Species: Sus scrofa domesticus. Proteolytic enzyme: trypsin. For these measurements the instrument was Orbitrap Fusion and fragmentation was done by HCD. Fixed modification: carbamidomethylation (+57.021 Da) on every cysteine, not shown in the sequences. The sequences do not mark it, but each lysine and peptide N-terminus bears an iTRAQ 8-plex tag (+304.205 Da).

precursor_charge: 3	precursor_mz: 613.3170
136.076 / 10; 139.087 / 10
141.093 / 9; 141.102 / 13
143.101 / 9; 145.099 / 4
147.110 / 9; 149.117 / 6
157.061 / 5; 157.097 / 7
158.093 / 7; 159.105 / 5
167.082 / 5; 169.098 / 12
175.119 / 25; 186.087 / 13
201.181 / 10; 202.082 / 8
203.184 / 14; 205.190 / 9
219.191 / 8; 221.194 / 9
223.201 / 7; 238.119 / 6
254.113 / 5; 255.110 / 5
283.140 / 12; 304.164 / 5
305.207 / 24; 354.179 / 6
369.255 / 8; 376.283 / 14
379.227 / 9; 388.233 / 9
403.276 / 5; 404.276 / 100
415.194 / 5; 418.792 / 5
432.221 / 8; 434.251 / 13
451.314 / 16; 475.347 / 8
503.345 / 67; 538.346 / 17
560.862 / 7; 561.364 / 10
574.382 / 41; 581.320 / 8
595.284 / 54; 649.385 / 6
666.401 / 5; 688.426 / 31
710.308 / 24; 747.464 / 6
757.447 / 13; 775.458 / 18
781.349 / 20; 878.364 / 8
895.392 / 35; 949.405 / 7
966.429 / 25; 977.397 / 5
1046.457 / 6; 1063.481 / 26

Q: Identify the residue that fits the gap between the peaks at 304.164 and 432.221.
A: The gap amounts to 128.057; the matching residue is glutamine (Q) at residue mass 128.059.

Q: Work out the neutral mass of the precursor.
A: The calculation (m/z − 1.00728) × 3 returns 1836.929 Da.

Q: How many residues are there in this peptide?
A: The peptide has 14 residues.

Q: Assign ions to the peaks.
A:
mz,ion
404.276,b(1)
503.345,b(2)
595.284,y(4)
574.382,b(3)
895.392,y(7)
688.426,b(4)
1063.481,y(9)
175.119,y(1)
966.429,y(8)
710.308,y(5)
781.349,y(6)
775.458,b(5)
376.283,a(1)
757.447,b(5)-18
186.087,int(AN)
141.102,int(PA-28)
283.140,int(PAN)
169.098,int(PA)
136.076,Imm-Y
432.221,y(3)
475.347,a(2)
878.364,y(7)-17
202.082,int(NS)
158.093,y(1)-17
949.405,y(8)-17
1046.457,y(9)-17
747.464,a(5)
354.179,int(PANA)
304.164,y(2)
415.194,y(3)-17

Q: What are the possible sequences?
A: VVANSPANADYQER, 99%

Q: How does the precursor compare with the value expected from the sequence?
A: Computed m/z 613.3164, giving +1.0 ppm error.